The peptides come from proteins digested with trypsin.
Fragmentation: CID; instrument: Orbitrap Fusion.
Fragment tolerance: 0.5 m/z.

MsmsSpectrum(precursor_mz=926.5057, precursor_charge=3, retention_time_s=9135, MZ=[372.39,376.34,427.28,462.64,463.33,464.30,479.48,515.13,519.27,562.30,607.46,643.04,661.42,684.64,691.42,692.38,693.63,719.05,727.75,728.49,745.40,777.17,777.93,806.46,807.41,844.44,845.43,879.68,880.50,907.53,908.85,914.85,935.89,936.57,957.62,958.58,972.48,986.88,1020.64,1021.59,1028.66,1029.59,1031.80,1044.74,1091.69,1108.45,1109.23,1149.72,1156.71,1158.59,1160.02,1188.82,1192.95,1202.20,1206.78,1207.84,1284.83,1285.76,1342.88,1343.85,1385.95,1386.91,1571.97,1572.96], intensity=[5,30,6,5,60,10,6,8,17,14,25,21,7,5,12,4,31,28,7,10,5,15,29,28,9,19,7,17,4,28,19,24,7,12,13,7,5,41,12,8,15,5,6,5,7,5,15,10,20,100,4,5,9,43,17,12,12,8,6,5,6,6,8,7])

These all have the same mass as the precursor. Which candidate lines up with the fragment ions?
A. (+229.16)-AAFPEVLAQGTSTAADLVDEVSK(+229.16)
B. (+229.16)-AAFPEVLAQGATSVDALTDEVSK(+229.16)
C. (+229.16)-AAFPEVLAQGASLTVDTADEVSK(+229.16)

Choose B, (+229.16)-AAFPEVLAQGATSVDALTDEVSK(+229.16).

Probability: 0.99
Fragment annotation:
| m/z | ion |
|---|---|
| 376.34 | y1 |
| 463.33 | y2 |
| 562.30 | y3 |
| 691.42 | y4 |
| 806.46 | y5 |
| 907.53 | y6 |
| 1020.64 | y7 |
| 1091.69 | y8 |
| 1206.78 | y9 |
| 372.39 | b2 |
| 519.27 | b3 |
| 745.40 | b5 |
| 957.62 | b7 |
| 1028.66 | b8 |
| 1156.71 | b9 |
| 607.46 | b10++ |
| 1284.83 | b11 |
| 643.04 | b11++ |
| 693.63 | b12++ |
| 1571.97 | b14 |
| 879.68 | b16++ |
| 986.88 | b18++ |
| 1158.59 | b21++ |
| 684.64 | b12-H2O++ |
| 777.93 | b14-H2O++ or b14-NH3++ |
| 844.44 | b6 or b15++ |
| 464.30 | y2 M+1 |
| 692.38 | y4 M+1 |
| 807.41 | y5 M+1 |
| 1021.59 | y7 M+1 |
| 1029.59 | b8 M+1 |
| 1207.84 | y9 M+1 |
| 1285.76 | b11 M+1 |
| 1572.96 | b14 M+1 |